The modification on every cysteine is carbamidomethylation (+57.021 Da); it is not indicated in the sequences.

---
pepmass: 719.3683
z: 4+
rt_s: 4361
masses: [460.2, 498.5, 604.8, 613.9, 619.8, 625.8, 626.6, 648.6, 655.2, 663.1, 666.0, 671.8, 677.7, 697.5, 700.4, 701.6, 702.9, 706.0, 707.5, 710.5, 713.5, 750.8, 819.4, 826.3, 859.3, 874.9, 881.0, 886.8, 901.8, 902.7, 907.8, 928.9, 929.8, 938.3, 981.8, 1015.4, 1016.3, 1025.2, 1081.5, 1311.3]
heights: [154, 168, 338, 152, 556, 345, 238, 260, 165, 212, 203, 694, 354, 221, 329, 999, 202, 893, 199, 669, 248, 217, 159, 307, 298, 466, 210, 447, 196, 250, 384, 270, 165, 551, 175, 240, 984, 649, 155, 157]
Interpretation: SETIR[Label:13C(6)15N(4)]PELSNASDK[Label:13C(6)15N(2)]VASASSLSQDEVK[Label:13C(6)15N(2)] (confident)
PTMs: a heavy SILAC label on R5, a heavy SILAC label on K14 and a heavy SILAC label on K27
Precursor error: -0.8 ppm
Share of listed intensity explained: 51%
Bond coverage: 13 of 26
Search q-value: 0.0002
Protein: HTH-type transcriptional regulator MgrA (mgrA, P0C1S0)
Organism: Staphylococcus aureus
Order not fixed by the main ion series: S1-A11, K14-A16, D24-E25
Peak annotations:
mz,ion
498.5,y4
626.6,y5
713.5,y6
826.3,y7
604.8,b11++
648.6,b12++
706.0,b13++
859.3,b16++
902.7,b17++
938.3,b18++
625.8,b18+++
981.8,b19++
1025.2,b20++
1081.5,b21++
750.8,b22+++
1311.3,b25++
874.9,b25+++
907.8,b26+++
1016.3,b20-H2O++

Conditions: In terms of species, the sample is from Staphylococcus aureus subsp. aureus str. Newman. The digest was prepared with trypsin. MS2 fragmentation method: CID. Expect fragment mass errors of up to 0.5 m/z.